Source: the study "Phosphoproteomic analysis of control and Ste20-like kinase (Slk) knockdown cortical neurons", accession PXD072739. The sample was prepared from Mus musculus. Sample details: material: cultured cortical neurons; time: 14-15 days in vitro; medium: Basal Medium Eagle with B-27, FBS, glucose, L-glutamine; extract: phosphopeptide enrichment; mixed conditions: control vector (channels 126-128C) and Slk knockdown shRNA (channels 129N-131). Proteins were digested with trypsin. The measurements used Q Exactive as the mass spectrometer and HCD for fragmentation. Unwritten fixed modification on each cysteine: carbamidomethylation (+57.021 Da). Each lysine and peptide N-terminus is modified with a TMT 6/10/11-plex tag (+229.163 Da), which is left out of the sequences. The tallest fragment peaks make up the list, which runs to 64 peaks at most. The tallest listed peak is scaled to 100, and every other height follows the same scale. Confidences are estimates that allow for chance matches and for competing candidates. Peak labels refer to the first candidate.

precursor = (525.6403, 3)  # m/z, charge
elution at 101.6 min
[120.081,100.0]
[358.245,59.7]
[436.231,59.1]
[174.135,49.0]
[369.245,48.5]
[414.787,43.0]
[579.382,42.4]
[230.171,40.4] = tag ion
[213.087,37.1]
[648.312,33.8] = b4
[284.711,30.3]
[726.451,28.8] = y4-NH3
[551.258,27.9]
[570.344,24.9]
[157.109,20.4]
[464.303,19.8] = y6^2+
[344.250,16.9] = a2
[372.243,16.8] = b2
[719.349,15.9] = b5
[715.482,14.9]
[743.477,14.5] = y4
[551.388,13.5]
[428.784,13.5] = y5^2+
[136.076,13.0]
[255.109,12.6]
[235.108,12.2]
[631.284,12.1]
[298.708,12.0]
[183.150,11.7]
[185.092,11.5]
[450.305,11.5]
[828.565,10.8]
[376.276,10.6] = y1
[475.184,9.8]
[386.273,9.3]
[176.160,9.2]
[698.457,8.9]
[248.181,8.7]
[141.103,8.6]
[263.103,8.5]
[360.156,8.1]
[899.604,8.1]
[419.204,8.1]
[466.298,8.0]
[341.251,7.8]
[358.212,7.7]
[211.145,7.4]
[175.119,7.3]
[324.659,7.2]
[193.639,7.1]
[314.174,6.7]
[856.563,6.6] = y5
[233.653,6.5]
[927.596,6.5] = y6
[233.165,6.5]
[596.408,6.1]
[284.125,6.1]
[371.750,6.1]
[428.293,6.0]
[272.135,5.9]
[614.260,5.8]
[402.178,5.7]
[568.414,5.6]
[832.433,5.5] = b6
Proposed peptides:
1. AAM[+15.9949]EAINPRK (probable)
Chemical formula: C62[13C]8H121N17[15N]2O19S | Theoretical neutral mass: 1573.9016 Da | Bonds covered: 5 of 9 | Source protein: Elongator complex protein 1 (Elp1, Q7TT37) | Residues: 826-835 | Measured neutral mass: 1573.899 Da | Stretches of unproven order: A1-A2, M3-E4, N7-R9